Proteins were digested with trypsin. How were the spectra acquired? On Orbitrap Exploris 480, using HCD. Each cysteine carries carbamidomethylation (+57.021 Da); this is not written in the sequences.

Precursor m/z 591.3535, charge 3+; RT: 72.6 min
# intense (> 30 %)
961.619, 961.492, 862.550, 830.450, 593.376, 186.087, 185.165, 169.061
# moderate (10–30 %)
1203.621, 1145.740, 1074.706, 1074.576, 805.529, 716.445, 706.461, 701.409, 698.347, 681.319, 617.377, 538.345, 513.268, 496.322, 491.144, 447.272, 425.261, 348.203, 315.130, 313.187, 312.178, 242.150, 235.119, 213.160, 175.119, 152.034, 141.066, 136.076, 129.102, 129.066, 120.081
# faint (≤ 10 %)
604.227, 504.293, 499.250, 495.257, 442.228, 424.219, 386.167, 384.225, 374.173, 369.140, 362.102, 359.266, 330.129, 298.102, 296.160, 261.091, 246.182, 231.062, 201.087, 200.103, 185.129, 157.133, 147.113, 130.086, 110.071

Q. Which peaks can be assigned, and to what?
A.
ion	m/z
y1 +K	147.113
y2 +V	246.182
y3 +I	359.266
y4 +H	496.322
y5 +P	593.376
y6 +L	706.461
y7 +V	805.529
y8 +G	862.550
y9 +V	961.619
y10 +L	1074.706
y11 +A	1145.740
b2 +GQ	186.087
b3 +E	315.130
b4 +A	386.167
b5 +L	499.250
b7 +QA	698.347
y1-18	129.102
y1-17	130.086
b2-17	169.061
b3-17	298.102
b4-17	369.140
b7-17	681.319
internal AL-28	157.133
internal AL	185.129
internal LV-28	185.165
internal QA	200.103
internal EA	201.087
internal LV	213.160
internal PH	235.119
internal LQ	242.150
internal ALQ	313.187
internal LPH	348.203
internal ALQA	384.225
internal QEAL	442.228
internal VLPH	447.272
immonium H	110.071

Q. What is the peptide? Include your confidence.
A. GQEALQALVGVLPHIVK (confident, 99%)

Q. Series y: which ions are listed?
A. y1, y2, y3, y4, y5, y6, y7, y8, y9, y10 and y11.